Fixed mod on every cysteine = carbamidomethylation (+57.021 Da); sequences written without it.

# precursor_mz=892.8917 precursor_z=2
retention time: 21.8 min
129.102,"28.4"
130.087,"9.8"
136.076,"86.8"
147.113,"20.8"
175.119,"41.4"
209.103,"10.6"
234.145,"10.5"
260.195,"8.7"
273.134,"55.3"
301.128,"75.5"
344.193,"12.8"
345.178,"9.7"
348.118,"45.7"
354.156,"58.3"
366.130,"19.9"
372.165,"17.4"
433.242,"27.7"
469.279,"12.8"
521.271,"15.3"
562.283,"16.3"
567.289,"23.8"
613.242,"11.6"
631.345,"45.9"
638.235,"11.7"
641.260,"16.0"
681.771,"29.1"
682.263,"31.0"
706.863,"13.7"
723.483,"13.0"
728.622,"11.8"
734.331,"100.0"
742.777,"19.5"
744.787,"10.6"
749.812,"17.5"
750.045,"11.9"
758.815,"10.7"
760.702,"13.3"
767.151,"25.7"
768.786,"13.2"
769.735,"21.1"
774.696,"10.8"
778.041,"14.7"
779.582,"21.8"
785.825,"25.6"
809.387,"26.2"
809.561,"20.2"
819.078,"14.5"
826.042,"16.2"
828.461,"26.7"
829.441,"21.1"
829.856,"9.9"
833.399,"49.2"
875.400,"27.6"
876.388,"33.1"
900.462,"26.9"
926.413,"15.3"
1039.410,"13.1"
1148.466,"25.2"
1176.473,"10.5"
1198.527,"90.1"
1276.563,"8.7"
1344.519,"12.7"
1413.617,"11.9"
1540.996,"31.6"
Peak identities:
- y1+ +K, 147.113
- y2+ +I, 260.195
- y8+, 900.462
- y11+ +TDC, 1276.563
- y12+ +H, 1413.617
- b2+ +HY, 301.128
- b3+ +A, 372.165
- b9+, 1039.410
- b10+ +H, 1176.473
- b12++ +AD, 681.771
- y1-H2O+, 129.102
- y1-NH3+, 130.087
- y13-NH3++, 734.331
- b3-H2O+, 354.156
- b12-H2O+, 1344.519
- a2+, 273.134
- a10+, 1148.466
- immonium Y, 136.076
Possible identities:
1. HYAHTDCPGHADYIK - 99%
Mods: only the fixed ones
Calculated monoisotopic mass: 1783.7737 Da
Precursor mass error: -2.7 ppm
Intensity explained: 37%
Cleavages seen: 9 of 14
Protein: Elongation factor Tu (G4V780)

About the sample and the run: Sample origin: Schistosoma mansoni. Recorded for this sample: material: male head; time: adult, 45 days after mouse infection; sex: male. The peptides result from digestion with trypsin.